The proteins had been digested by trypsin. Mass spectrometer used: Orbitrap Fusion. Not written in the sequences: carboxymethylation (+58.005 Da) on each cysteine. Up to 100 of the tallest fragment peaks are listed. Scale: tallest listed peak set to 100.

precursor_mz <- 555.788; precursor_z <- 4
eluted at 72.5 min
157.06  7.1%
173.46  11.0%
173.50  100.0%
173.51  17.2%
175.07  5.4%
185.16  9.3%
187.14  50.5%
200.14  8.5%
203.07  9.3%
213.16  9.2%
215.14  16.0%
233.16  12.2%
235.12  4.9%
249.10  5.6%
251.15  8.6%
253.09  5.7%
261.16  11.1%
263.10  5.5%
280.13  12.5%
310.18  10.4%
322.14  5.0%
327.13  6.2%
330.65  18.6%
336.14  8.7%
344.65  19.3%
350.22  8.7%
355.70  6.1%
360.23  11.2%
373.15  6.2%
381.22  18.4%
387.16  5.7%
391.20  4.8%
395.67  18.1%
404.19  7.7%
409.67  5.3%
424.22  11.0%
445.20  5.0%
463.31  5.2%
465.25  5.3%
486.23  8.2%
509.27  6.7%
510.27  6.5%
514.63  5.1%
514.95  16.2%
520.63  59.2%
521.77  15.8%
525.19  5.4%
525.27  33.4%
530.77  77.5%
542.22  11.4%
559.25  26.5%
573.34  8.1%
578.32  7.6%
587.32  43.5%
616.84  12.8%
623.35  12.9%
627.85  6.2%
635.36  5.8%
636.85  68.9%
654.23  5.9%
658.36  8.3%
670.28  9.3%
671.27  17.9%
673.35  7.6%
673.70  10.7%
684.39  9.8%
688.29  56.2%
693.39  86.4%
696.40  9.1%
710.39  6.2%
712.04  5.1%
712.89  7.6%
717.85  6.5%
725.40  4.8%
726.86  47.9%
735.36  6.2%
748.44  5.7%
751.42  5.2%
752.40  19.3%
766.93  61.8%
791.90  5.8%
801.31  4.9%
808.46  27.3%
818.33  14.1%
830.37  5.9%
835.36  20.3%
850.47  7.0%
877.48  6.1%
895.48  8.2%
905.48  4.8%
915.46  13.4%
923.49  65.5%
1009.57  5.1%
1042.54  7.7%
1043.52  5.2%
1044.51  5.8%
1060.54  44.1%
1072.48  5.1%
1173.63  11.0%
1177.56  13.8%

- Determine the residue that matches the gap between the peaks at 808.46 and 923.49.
  The peaks are 115.03 apart, matching asparagine (N) with deamidation with residue mass 115.03.

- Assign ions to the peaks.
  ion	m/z
a2	175.07
internal IV-CO	185.16
internal IT-CO	187.14
b2	203.07
internal IV	213.16
internal IT	215.14
internal FI-CO	233.16
internal IH	251.15
internal HN[Deamidated]	253.09
internal FI	261.16
b5++	280.13
y2	310.18
b6-NH3++	336.14
b6++	344.65
internal VIH	350.22
internal FIV	360.23
b7-NH3++	409.67
y3	424.22
internal IVIH	463.31
internal VIHN[Deamidated]	465.25
internal KNNE	486.23
y9-H2O++	521.77
y4	525.27
y9++	530.77
b5-NH3	542.22
b5	559.25
y10++	587.32
y11-H2O++	627.85
y11++	636.85
b6-H2O	670.28
b6-NH3	671.27
y12-H2O++	684.39
b6	688.29
y12++	693.39
b13++	735.36
y13++	766.93
b14++	791.90
y7	808.46
b7-NH3	818.33
b7	835.36
y8-H2O	905.48
y8	923.49
y9-H2O	1042.54
y9-NH3	1043.52
y9	1060.54
y10	1173.63

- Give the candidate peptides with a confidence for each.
  SDKNNEFIVIHN[Deamidated]GIITNYK (99%)

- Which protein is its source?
  Glutamine--fructose-6-phosphate aminotransferase [isomerizing] 1 (GFPT1, A0A8D0SAU1), residues 112 to 130 (not unique: other genes encoding it, 3).

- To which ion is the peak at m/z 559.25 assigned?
  It is b5 at m/z 559.25: the first 5 residues (SDKNN), charge 1+.

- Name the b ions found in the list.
  b2, b5, b6, b7, b13 and b14.

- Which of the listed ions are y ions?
  y2, y3, y4, y7, y8, y9, y10, y11, y12 and y13.